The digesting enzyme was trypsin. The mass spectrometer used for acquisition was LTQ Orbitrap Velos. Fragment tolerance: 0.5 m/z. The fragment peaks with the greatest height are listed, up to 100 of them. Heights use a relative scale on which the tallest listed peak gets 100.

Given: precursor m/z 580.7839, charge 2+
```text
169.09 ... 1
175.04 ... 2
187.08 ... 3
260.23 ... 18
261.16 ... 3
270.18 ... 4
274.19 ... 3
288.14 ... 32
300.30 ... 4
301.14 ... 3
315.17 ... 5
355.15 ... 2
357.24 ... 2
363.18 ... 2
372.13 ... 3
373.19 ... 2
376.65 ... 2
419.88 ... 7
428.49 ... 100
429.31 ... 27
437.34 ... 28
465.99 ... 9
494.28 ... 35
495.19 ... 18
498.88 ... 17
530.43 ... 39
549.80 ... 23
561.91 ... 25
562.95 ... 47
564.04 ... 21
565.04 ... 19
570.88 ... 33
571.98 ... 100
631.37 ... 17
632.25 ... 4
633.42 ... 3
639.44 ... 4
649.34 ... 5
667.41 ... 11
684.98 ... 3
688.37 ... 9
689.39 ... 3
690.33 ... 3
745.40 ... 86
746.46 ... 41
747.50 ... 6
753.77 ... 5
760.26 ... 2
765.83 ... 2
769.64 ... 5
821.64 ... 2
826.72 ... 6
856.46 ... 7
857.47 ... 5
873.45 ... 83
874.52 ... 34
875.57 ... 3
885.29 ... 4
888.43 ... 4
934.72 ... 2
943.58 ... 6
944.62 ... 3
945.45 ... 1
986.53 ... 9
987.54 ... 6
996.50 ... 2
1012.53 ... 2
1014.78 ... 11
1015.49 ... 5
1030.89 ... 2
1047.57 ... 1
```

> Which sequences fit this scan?
TWQGGHGYVR
Probability correct: 99%

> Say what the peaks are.
y1	175.04
a2	260.23
b2-H2O	270.18
y2	274.19
b2	288.14
y3	437.34
y4	494.28
y9++	530.43
precursor-H2O++	571.98
y5	631.37
y5 isotope	632.25
b6-H2O	649.34
b6	667.41
y6	688.37
y6 isotope	689.39
y7	745.40
y7 isotope	746.46
y8-NH3	856.46
y8-NH3 isotope	857.47
y8	873.45
y8 isotope	874.52
b9	986.53
b9 isotope	987.54

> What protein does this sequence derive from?
endo-polygalacturonase (POPTR_008G211900, U5G6X0, Populus trichocarpa), residues 319 to 328 (not unique: other genes encoding it, 2).

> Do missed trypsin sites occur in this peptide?
No missed sites.

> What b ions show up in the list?
b2, b6 and b9.